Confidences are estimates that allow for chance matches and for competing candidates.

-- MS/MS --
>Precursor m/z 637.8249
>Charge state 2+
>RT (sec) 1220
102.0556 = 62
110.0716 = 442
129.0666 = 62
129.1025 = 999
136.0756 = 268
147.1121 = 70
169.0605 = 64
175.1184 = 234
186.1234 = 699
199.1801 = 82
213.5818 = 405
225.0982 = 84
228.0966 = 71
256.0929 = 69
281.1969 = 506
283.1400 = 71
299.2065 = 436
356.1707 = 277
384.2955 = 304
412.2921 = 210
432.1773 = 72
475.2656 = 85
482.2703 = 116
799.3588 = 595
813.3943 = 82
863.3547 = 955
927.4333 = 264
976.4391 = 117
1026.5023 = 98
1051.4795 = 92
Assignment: GKLIPENDM[Oxidation]NK (probable)
Modified residues: oxidation on M9 | Mass error: +1.3 ppm | Cleavages seen: 4 of 10 | Protein: Integrin alpha third immunoglobulin-like domain-containing protein (DPMN_191444, A0A9D3Y2B4) | Residues: 104-114 | Order not fixed by the main ion series: G1-K2, P5-N10
Matched peaks: {"y1-H2O+": 129.1025, "y7+": 863.3547, "b2+": 186.1234, "y7-CH4SO+": 799.3588, "b3-H2O+": 281.1969, "b3+": 299.2065, "a4+": 384.2955, "b4+": 412.2921, "y8+": 976.4391, "y7++": 432.1773, "y1+": 147.1121, "immonium E": 102.0556}

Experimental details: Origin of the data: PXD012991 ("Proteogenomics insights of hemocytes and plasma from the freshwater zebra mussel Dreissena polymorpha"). The analysed material came from Dreissena polymorpha. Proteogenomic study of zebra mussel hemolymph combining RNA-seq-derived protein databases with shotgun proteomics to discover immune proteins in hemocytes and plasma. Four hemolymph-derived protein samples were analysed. Digestion was done with trypsin. Data were collected on Q Exactive.